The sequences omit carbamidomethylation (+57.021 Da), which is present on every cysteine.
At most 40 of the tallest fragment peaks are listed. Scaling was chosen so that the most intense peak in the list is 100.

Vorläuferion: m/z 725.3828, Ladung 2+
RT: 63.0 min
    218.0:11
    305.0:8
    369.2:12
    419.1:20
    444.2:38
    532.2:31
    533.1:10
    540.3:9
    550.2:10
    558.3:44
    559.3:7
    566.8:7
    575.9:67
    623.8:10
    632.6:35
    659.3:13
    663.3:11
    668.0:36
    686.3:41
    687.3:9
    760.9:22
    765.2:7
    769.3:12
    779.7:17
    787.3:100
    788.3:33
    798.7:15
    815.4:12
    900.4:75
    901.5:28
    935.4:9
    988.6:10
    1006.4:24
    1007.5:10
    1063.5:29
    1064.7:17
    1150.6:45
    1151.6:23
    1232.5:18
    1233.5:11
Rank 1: DAISYITKNPEAK (firm)
Modifications: none; Chemical formula: C64H104N16O22; Matched intensity: 84%; Bond coverage: 10 of 12; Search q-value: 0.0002; Source protein: Putative acyl carrier protein, mitochondrial (SPAC4H3.09, Q10217); Residues: 100-112; Species: Schizosaccharomyces pombe; Observed mass: 1448.751 Da; Residues the ladder does not order: P10-E11, A12-K13
Matched peaks:
218.0 y2
444.2 y4
558.3 y5
686.3 y6
787.3 y7
900.4 y8
1063.5 y9
1150.6 y10
575.9 y10^2
632.6 y11^2
668.0 y12^2
550.2 b5
663.3 b6
1006.4 b9
1232.5 b11
540.3 y5-H2O
769.3 y7-H2O
566.8 y10-H2O^2
369.2 b4-H2O
532.2 y9^2 or b5-H2O
559.3 y5 13C
687.3 y6 13C
788.3 y7 13C
901.5 y8 13C
1007.5 b9 13C
1064.7 y9 13C
1151.6 y10 13C
1233.5 b11 13C

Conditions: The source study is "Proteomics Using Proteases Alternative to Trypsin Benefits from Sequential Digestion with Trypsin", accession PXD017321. The analysed material came from Schizosaccharomyces pombe OY26. Sample details: strain: oy26; material: whole cell lysate; extract: in-gel digest with AspN. The proteins had been digested by Asp-N. Acquisition: CID on LTQ Orbitrap Elite. The fragment scans are low resolution (about ±0.5 m/z).